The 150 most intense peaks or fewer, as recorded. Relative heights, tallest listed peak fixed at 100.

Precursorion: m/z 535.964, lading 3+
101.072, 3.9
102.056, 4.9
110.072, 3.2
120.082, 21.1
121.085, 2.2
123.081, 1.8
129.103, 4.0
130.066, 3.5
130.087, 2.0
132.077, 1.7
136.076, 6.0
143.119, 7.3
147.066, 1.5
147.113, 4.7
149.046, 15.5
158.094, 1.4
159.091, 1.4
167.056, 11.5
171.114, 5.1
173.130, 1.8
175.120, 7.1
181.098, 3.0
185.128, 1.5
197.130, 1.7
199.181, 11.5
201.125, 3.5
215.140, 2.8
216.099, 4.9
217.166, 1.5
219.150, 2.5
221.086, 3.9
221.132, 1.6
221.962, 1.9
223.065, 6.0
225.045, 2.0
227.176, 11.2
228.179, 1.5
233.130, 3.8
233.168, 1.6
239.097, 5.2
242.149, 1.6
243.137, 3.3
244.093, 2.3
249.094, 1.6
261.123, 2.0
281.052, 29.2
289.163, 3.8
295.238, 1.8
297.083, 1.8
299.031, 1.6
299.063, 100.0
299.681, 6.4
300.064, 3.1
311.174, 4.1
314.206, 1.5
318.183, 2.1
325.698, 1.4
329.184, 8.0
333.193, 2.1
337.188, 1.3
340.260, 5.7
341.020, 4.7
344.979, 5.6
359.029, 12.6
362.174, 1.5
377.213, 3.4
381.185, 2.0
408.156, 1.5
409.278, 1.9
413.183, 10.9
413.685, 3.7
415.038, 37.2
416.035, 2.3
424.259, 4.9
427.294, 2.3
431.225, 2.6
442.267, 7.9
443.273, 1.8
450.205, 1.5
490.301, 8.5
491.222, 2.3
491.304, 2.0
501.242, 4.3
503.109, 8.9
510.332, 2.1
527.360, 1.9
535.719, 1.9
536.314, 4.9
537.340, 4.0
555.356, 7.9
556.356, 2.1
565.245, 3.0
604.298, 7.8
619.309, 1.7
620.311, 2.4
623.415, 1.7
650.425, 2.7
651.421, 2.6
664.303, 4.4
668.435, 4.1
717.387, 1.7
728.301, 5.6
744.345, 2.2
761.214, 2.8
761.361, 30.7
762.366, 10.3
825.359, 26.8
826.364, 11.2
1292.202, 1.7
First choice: LLLSQLLPYM[Oxidation]ENR (confidence 0.99)
Chemical formula: C72H120N18O21S; Theoretical neutral mass: 1604.8596 Da; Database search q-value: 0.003; From protein: Dehydrogenase/reductase SDR family member 2, mitochondrial (DHRS2, Q13268); Location: 151-163; Precursor neutral mass: 1604.870 Da; Peptide ends: one end was not made by the enzyme; Order not fixed by the main ion series: M10-E11
Peak assignments:
  101.07 imm. Q
  102.06 imm. E
  136.08 imm. Y
  158.09 y1-NH3
  175.12 y1
  199.18 a2
  227.18 b2
  228.18 b2 M+1
  289.16 y2
  340.26 b3
  381.19 y6-CH4SO++
  409.28 b4-H2O
  413.18 y6++
  413.69 y6++ M+1
  427.29 b4
  501.24 y4-CH4SO
  527.36 a5
  555.36 b5
  556.36 b5 M+1
  565.25 y4
  650.43 b6-H2O
  664.30 y5-CH4SO
  668.44 b6
  728.30 y5
  761.36 y6-CH4SO
  762.37 y6-CH4SO M+1
  825.36 y6
  826.36 y6 M+1

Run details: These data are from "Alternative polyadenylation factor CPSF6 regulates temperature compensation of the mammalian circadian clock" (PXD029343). Sampled organism(s): Homo sapiens. Sample details: strain: U-2 OS; material: cells. Cleaved with trypsin. The spectra come from Q Exactive HF, and fragmentation was by HCD.